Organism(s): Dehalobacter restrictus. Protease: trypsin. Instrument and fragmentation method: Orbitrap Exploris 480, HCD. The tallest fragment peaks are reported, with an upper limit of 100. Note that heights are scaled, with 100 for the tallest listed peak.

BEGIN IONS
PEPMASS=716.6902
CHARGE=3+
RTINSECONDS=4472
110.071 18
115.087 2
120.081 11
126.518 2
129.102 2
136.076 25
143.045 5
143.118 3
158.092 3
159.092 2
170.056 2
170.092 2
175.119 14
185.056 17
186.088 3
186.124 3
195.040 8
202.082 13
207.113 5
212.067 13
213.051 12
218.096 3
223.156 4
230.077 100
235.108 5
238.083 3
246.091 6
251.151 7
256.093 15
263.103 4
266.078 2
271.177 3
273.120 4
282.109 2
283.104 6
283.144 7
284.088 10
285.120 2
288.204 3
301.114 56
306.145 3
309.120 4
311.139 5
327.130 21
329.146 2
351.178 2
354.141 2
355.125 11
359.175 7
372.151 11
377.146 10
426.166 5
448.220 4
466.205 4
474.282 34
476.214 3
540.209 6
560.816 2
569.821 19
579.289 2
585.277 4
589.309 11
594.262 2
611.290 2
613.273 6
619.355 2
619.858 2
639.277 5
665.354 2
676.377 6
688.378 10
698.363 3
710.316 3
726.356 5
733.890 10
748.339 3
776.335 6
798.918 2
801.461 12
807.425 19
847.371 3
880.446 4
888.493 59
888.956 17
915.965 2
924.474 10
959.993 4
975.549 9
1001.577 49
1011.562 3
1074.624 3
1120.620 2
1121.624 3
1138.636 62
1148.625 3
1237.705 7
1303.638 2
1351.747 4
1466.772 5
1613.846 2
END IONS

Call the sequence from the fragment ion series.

For precursor m/z 716.6902 and charge 3+: neutral mass 2147.049 Da.

y series, read from the C-terminus, starting from water plus a proton (19.018):
y1 175.119: +156.101 = R
y2 288.204: +113.085 = L/I
y3 474.282: +186.078 = W
y4 589.309: +115.027 = D
y5 688.378: +99.069 = V
y6 801.461: +113.083 = L/I
y7 888.493: +87.032 = S
y8 1001.577: +113.084 = L/I
y9 1138.636: +137.059 = H
y10 1237.705: +99.069 = V
y11 1351.747: +114.042 = N
y12 1466.772: +115.025 = D
y13 1613.846: +147.074 = F
Subtract the last y ion from the whole peptide (MH+): 534.21 = a gap, left open

b fragments, read from the N-terminus, starting with one proton (1.007):
b2 230.077: +229.070 = a gap, perhaps D + N
b3 301.114: +71.037 = A
b4 372.151: +71.037 = A

Given the precursor mass, the b ion at 372.151 and the y ion at 1613.846 break bonds that are 163.07 apart: Y

Partial sequence: <229.070>AAYFDNVHLSLVDWLR. Any L could be I.

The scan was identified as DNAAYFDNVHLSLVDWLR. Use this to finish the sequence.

DN weighs 229.070, for the gap of 229.070.
The peptide's calculated mass is 2147.044 Da.

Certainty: almost certain, 99%
Fragment matches: 110.07 [H immonium]; 120.08 [F immonium]; 136.08 [Y immonium]; 158.09 [y1-NH3+]; 159.09 [W immonium]; 175.12 [y1+]; 186.09 [internal-NA]; 202.08 [a2+]; 207.11 [internal-AY-CO]; 212.07 [b2-H2O+]; 213.05 [b2-NH3+]; 223.16 [internal-HL-CO]; 230.08 [b2+]; 235.11 [internal-AY]; 251.15 [internal-HL]; 263.10 [internal-FD]; 271.18 [y2-NH3+]; 273.12 [a3+]; 283.10 [b3-H2O+]; 283.14 [internal-YF-CO]; 284.09 [b3-NH3+]; 288.20 [y2+]; 301.11 [b3+]; 306.15 [internal-AAY]; 311.14 [internal-YF]; 329.15 [internal-DNV]; 351.18 [internal-NVH]; 354.14 [b4-H2O+]; 355.13 [b4-NH3+]; 372.15 [b4+]; 377.15 [internal-FDN]; 426.17 [internal-YFD]; 466.21 [internal-DNVH]; 474.28 [y3+]; 476.21 [internal-FDNV]; 540.21 [internal-YFDN]; 560.82 [y9-H2O++]; 569.82 [y9++]; 589.31 [y4+]; 619.36 [y10++]; 619.86 [y10++ 13C]; 676.38 [y11++]; 688.38 [y5+]; 733.89 [y12++]; 798.92 [y13-NH3++]; 801.46 [y6+]; 807.43 [y13++]; 880.45 [y14-NH3++]; 888.49 [y7+]; 888.96 [y14++]; 915.97 [y15-NH3++]; 924.47 [y15++]; 959.99 [y16++]; 1001.58 [y8+]; 1120.62 [y9-H2O+]; 1138.64 [y9+]; 1237.71 [y10+]; 1351.75 [y11+]; 1466.77 [y12+]; 1613.85 [y13+]